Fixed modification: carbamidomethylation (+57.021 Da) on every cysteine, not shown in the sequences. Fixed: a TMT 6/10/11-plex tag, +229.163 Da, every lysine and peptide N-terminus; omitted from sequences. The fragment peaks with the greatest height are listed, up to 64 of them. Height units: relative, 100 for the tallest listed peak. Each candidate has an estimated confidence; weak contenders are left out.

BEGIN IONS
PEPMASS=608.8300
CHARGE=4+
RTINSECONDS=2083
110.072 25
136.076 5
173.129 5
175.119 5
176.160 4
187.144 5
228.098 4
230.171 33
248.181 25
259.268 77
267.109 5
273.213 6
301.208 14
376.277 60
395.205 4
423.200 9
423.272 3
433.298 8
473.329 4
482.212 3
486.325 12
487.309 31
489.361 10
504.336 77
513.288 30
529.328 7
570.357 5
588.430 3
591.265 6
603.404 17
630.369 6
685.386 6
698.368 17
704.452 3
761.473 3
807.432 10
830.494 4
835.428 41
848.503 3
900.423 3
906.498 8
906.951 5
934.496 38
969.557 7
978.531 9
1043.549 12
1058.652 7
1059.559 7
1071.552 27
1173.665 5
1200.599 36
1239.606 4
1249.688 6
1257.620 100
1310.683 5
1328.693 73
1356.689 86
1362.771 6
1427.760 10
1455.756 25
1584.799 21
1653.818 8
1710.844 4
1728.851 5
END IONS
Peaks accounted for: 376.277 y1, 504.336 y2, 603.404 y3, 704.452 y4, 761.473 y5, 848.503 y6, 301.208 b1, 513.288 b3, 698.368 b5, 835.428 b6, 934.496 b7, 1071.552 b8, 1200.599 b9, 1257.620 b10, 1356.689 b11, 1455.756 b12, 1584.799 b13, 1728.851 b15, 486.325 y2-H2O, 487.309 y2-NH3, 830.494 y6-H2O, 1239.606 b10-H2O, 1653.818 b14-H2O, 1710.844 b15-H2O, 273.213 a1, 807.432 a6, 906.498 a7, 1328.693 a11, 1427.760 a12, 267.109 int(HE), 423.200 int(VHEG), 110.072 immonium H, 230.171 whole tag
Sequences that fit:
1. APN[+0.9840]GQHVHEGVVESGTVQK (98%)
Modified residues: deamidation on N3
Calculated mass: 2431.2861 Da
Mass error: +2.0 ppm
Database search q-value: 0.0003
From protein: Alanine--tRNA ligase (alaS, O34526)
Species: Bacillus subtilis
Order taken from the database: P2-N3, G4-Q5

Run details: Sample: Bacillus subtilis PY79. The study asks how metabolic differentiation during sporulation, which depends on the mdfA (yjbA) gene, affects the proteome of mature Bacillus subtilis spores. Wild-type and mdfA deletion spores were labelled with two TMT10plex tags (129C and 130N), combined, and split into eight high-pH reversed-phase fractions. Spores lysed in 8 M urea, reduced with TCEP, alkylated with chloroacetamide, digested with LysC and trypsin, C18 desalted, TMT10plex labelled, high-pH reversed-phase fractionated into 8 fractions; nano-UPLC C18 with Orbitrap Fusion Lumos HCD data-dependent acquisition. Sample details: strain: PY79; material: mature spores; extract: high pH reversed-phase peptide fraction; fraction: 2. The proteins underwent trypsin digestion.